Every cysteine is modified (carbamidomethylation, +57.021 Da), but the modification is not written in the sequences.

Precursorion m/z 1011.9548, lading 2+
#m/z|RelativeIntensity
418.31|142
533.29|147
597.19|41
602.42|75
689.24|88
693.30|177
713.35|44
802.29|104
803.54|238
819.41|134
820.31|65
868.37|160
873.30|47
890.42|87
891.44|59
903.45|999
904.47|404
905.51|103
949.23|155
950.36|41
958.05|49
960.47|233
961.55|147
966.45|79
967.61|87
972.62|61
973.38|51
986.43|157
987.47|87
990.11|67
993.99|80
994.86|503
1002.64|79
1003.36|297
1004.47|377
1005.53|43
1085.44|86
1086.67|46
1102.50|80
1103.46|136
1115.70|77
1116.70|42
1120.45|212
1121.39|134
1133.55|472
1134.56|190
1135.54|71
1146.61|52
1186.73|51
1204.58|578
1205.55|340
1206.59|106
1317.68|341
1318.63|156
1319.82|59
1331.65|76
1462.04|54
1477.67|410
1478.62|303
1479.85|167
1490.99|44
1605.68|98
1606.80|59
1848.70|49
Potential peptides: {"CQEKCLAETPLCGATER": "99%"}
Modifications: only the fixed ones
Elemental formula: C80H135N25O30S3
Monoisotopic mass: 2021.8969 Da
Matched intensity: 69%
Backbone bonds with an ion: 11 of 16
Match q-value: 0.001
Protein: PDZ domain-containing protein 8 (Pdzd8, B9EJ80)
Residues: 873-889
Protein's organism: Mus musculus
Observed mass: 2021.895 Da
Order not fixed by the main ion series: C1-Q2, P10-L11, G13-E16
Explained peaks: y5 at 533.29 | y6 at 693.30 | y8 at 903.45 | y9 at 1004.47 | y10 at 1133.55 | y11 at 1204.58 | y12 at 1317.68 | y13 at 1477.67 | y14 at 1605.68 | y14^2+ at 803.54 | y15^2+ at 868.37 | b3 at 418.31 | b6 at 819.41 | b7 at 890.42 | b9 at 1120.45 | b16 at 1848.70 | y9-H2O at 986.43 | b5-NH3 at 689.24 | b6-NH3 at 802.29 | b7-NH3 at 873.30 | b9-H2O at 1102.50 | b9-NH3 at 1103.46 | b6 isotope at 820.31 | b7 isotope at 891.44 | y8 isotope at 904.47 | y9 isotope at 1005.53 | b9 isotope at 1121.39 | y10 isotope at 1134.56 | y11 isotope at 1205.55 | y12 isotope at 1318.63 | y13 isotope at 1478.62 | y14 isotope at 1606.80

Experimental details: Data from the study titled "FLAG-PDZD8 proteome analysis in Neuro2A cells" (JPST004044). Material from Mus musculus was analysed. Sample details: strain: Neuro2A; material: cells; extract: FLAG immunoprecipitate. The protease here was trypsin. For these measurements the instrument was LTQ Orbitrap. Expect fragment mass errors of up to 0.5 m/z.